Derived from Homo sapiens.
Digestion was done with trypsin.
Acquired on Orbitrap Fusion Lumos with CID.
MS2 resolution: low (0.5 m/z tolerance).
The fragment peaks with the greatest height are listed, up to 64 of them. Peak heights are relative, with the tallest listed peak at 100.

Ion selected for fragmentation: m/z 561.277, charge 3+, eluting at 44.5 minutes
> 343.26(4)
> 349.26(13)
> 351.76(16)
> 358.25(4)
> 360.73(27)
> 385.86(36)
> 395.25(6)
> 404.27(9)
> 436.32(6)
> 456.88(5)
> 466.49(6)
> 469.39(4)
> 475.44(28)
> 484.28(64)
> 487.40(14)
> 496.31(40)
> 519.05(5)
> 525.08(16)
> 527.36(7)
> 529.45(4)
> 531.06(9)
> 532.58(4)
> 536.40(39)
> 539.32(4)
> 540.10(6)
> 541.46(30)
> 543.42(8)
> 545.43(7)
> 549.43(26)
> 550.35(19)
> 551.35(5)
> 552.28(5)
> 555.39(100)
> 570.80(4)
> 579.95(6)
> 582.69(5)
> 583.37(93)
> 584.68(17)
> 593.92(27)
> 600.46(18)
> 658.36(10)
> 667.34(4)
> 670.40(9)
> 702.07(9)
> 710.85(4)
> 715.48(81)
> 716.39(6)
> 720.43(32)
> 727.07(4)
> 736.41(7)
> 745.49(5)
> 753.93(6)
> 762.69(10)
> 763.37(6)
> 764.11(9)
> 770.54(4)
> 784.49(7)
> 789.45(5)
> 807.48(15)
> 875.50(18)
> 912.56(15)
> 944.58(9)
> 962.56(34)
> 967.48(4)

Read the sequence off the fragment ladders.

Charge 3+ and m/z 561.277 put the neutral mass of the precursor at 1680.809 Da.

The y-ion series, read from the C-terminus, with a start of 19.018 (water plus a proton):
y ion 349.26: +330.24 = residues left unassigned
y ion 496.31: +147.05 = F
y ion 583.37: +87.06 = S
y ion 720.43: +137.06 = H
y ion 807.48: +87.05 = S
y ion 967.48: +160.00 = C(+57.02)
Step from the last y ion to MH+: 714.34 = a gap that fits K(+229.16) + Q, after taking off the terminal +229.16 (order open)

b ladder as read from the N-terminus, with a proton (1.007) as the base:
b1 343.26: +342.25 = L/I with the terminal +229.16
b3 487.40: +144.14 = a gap that fits G + S (order open)
b4 600.46: +113.06 = L/I
b5 715.48: +115.02 = D
b6 875.50: +160.02 = C(+57.02)
b7 962.56: +87.06 = S

Combined: (+229.16)-L<144.14>LDC(+57.02)SHSF<330.24>. These steps give only the mass of each gap. Each L may be isoleucine.

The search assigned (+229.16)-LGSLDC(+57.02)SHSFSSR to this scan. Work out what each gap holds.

144.14 = GS (calculated 144.053)
330.24 = SSR (calculated 330.165)
Peptide mass: 1680.809 Da (calculated).

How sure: 99%
Fragment annotation: prec-H2O 3+ 555.39; y5 583.37; b5 715.48; y8 2+ 484.28; y4 496.31; b7 962.56; y6 720.43; b8-H2O 2+ or y9 2+ 541.46; y8-H2O 2+ 475.44; y6 2+ 360.73; b9 2+ 593.92; b4 600.46; b6 875.50; y6-H2O 2+ 351.76; y7 807.48; b3 487.40; y3 349.26; b10-H2O 2+ 658.36; b11-H2O 2+ 702.07; b7-H2O 944.58; y7 2+ 404.27; y12 2+ 670.40; b5 M+1 716.39; y7-H2O 789.45; b3-H2O 469.39; y8 967.48; b1 343.26